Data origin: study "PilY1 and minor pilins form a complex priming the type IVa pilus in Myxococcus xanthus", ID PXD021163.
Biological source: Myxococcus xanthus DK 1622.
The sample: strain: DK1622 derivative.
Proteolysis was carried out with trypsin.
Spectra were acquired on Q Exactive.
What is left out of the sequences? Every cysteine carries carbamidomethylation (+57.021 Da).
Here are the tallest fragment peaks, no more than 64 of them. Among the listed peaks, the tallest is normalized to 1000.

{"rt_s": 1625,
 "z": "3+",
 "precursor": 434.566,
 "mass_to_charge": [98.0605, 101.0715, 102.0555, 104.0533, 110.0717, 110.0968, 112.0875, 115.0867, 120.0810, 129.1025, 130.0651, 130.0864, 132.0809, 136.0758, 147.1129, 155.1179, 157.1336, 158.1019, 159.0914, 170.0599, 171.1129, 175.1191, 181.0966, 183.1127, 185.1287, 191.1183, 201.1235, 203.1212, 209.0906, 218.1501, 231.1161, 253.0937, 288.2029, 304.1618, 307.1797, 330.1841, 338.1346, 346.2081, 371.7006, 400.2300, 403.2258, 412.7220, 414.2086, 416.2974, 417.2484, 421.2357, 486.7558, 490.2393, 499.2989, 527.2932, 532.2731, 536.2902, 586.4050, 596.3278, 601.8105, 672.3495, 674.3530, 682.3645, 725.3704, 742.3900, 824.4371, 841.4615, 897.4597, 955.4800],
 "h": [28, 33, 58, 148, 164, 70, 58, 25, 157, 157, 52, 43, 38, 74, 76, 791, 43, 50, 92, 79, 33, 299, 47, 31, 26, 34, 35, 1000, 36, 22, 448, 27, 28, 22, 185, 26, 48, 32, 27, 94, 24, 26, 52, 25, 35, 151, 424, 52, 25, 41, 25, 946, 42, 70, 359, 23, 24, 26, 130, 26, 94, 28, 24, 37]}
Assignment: VMVMVEGRPQR
P(correct): 99%
Mods: none
Theoretical neutral mass: 1300.6744 Da
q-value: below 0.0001
Protein's organism: Myxococcus xanthus
Residues the ladder does not order: G7-R8, P9-Q10
Explained peaks: {"Q immonium": 101.0715, "E immonium": 102.0555, "M immonium": 104.0533, "R-17 immonium": 112.0875, "y1": 175.1191, "a2": 203.1212, "b2": 231.1161, "y5^2": 307.1797, "b3": 330.1841, "y6^2": 371.7006, "y3": 400.2300, "y7-17^2": 412.7220, "y7^2": 421.2357, "y8^2": 486.7558, "y9^2": 536.2902, "y5-17": 596.3278, "y10^2": 601.8105, "y6-17": 725.3704, "y6": 742.3900, "y7-17": 824.4371, "y7": 841.4615, "y8-17": 955.4800}